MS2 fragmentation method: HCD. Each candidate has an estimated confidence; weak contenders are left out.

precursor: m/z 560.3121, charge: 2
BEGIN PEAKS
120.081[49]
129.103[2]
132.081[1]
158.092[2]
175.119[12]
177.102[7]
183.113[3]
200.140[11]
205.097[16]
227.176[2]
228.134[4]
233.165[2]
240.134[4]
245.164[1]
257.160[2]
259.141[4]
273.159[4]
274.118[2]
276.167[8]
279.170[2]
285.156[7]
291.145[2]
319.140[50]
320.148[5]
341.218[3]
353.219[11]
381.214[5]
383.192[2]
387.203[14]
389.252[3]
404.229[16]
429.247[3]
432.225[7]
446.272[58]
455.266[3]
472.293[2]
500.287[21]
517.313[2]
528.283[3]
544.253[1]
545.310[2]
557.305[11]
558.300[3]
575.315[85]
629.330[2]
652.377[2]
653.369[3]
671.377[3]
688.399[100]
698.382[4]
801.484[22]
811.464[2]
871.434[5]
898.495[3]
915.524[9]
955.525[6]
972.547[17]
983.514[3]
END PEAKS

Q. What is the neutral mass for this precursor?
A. Using (m/z − 1.00728) × 2, the mass is 1118.610 Da.

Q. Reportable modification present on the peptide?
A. No, there is none to report.

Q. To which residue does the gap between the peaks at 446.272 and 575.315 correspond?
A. Observed difference: 129.043. Matching residue: glutamate (E). Residue mass: 129.043.

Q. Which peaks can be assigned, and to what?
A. {"120.081": "F immonium", "158.092": "y1-NH3", "175.119": "y1", "177.102": "a2", "200.140": "internal-NL-CO", "205.097": "b2", "227.176": "internal-LL", "228.134": "internal-NL", "259.141": "y2-NH3", "276.167": "y2", "285.156": "internal-GNL", "291.145": "a3", "319.140": "b3", "341.218": "internal-NLL", "389.252": "y3", "404.229": "a4", "429.247": "y4-NH3", "432.225": "b4", "446.272": "y4", "517.313": "a5", "528.283": "b5-NH3", "545.310": "b5", "557.305": "y5-H2O", "575.315": "y5", "671.377": "y6-NH3", "688.399": "y6", "801.484": "y7", "898.495": "y8-NH3", "915.524": "y8", "955.525": "y9-NH3", "972.547": "y9"}

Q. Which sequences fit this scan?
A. FGNLLEGLTR [firm]

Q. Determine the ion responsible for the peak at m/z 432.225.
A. What appears at m/z 432.225 is b4, namely the first 4 residues (FGNL), charge 1+.

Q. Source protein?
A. Sperm surface protein Sp17 (SPA17, Q15506), residues 16 to 25.